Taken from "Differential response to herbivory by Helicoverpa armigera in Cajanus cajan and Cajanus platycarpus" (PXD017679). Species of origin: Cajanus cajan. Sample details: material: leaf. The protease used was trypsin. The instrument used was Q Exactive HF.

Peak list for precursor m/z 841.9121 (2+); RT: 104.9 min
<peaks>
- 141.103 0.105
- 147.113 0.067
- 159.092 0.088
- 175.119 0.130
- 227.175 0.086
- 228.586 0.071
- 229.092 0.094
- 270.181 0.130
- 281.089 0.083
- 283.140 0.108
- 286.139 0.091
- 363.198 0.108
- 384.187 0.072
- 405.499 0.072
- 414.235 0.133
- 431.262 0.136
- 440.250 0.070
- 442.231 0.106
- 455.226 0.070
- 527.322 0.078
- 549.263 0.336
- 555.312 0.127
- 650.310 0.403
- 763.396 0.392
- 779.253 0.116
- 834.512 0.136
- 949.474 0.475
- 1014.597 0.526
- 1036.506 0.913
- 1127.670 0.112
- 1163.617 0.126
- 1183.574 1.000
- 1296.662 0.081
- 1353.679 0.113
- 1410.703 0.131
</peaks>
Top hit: ASNGGLFSWLTGETSR
ID confidence: near certain
Close rivals: nothing close
PTMs: none
Chemical formula: C73H111N21O25
Mass error: +2.2 ppm
Explained intensity: 62%
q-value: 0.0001
Source protein: Complex III subunit II (KK1_000296, A0A151SH09)
Organism: Cajanus cajan
Order taken from the database: A1-N3, G12-E13, T14-S15
Identified fragments: 159.092: Imm-W; 175.119: y1; 229.092: NGG internal; 363.198: y3; 549.263: y5; 650.310: y6; 763.396: y7; 949.474: y8; 1036.506: y9; 1183.574: y10; 1296.662: y11; 1353.679: y12; 1410.703: y13